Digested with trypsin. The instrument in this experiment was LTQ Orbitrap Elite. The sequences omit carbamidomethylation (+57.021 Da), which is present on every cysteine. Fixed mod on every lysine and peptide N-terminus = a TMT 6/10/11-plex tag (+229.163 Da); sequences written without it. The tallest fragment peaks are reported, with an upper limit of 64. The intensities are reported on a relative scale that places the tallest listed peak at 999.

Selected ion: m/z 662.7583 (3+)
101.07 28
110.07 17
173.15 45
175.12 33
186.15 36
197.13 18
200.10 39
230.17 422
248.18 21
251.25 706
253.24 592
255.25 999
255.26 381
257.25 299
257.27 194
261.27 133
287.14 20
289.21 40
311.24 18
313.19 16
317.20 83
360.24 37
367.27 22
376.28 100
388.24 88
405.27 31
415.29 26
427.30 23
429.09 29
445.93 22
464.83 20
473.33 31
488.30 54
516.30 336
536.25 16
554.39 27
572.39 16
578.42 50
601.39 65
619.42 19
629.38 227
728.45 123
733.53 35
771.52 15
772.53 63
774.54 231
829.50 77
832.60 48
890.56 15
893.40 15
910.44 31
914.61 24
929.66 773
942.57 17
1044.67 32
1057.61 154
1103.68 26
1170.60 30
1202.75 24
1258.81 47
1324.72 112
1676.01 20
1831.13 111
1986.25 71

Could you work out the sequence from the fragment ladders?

The precursor appears at m/z 662.7583 with charge 3+; its neutral mass is 1985.253 Da.

The y series is read from the C-terminus and starts from water plus a proton (19.018):
y1 376.28: +357.26 = K(+229.16)
y2 733.53: +357.25 = K(+229.16)
y3 832.60: +99.07 = V
y4 929.66: +97.06 = P
y5 1044.67: +115.01 = D
y7 1258.81: +214.14 = a gap that could be L/I + T
From the final y ion to the whole peptide (MH+): 727.45 = residues left unassigned

b-ion ladder, read starting at the N-terminus, from a single proton (1.007):
b1 317.20: +316.19 = S with the terminal +229.16
b2 388.24: +71.04 = A
b3 516.30: +128.06 = Q
b4 629.38: +113.08 = L/I
b5 728.45: +99.07 = V
b6 829.50: +101.05 = T
b7 942.57: +113.07 = L/I
b8 1057.61: +115.04 = D

The assignment is SAQIVTLDPVKK, and calculation gives its mass as 1985.249 Da. The steps do not tell L from I, so the letters chosen there are not shown by the ladders.

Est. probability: 0.99
Fragment annotation:
929.66,y4
230.17,intact tag
516.30,b3
629.38,b4
1057.61,b8
728.45,b5
376.28,y1
388.24,b2
317.20,b1
829.50,b6
1986.25,precursor
601.39,a4
488.30,a3
832.60,y3
1258.81,y7
289.21,a1
360.24,a2
733.53,y2
1044.67,y5
101.07,Q immonium
554.39,int PVK
367.27,y2²⁺
942.57,b7
313.19,int AQI